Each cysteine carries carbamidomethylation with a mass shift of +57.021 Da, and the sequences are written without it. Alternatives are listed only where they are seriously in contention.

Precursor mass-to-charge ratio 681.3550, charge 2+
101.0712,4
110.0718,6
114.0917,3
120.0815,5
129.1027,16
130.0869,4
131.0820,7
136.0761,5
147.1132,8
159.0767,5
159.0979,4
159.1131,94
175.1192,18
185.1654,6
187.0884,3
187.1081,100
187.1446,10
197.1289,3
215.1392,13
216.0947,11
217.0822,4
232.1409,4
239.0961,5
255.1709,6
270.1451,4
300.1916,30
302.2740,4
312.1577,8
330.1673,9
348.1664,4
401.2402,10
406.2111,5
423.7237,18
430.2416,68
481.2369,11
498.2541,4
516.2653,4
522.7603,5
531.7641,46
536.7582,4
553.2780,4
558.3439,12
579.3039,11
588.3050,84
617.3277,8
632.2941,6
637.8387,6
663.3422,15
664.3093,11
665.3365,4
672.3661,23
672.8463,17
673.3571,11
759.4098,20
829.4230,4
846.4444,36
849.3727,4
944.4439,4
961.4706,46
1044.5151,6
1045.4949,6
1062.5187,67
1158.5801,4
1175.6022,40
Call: SVLTDSSNKPTGR 99%
Mods: none
Elemental formula: C55H96N18O22
Precursor mass error: +0.6 ppm
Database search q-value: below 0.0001
Source protein: C2 domain-containing protein (Esi_0145_0010, D8LF87)
Protein's organism: Ectocarpus siliculosus
Measured neutral mass: 1360.695 Da
Interpreted peaks: y1 175.1192, y2 232.1409, y4 430.2416, y7 759.4098, y8 846.4444, y8++ 423.7237, y9 961.4706, y9++ 481.2369, y10 1062.5187, y10++ 531.7641, y11 1175.6022, y11++ 588.3050, y12++ 637.8387, b2 187.1081, b3 300.1916, b4 401.2402, b5 516.2653, y8-NH3 829.4230, y9-NH3 944.4439, y10-H2O 1044.5151, y10-NH3 1045.4949, y10-H2O++ 522.7603, y11-NH3 1158.5801, y11-H2O++ 579.3039, b5-H2O 498.2541, a2 159.1131, p-NH3++ 672.8463, int(TG-CO) 131.0820, int(TG) 159.0767, int(LT-CO) 187.1446, int(LT-H2O) 197.1289, int(LT) 215.1392, int(TD) 217.0822, int(LTD-H2O) 312.1577, int(LTD) 330.1673

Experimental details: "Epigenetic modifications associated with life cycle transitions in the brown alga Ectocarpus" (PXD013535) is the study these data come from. Sampled organism(s): Ectocarpus siliculosus. Digestion of the proteins employed trypsin. Instrument = Q Exactive HF-X; fragmentation = HCD.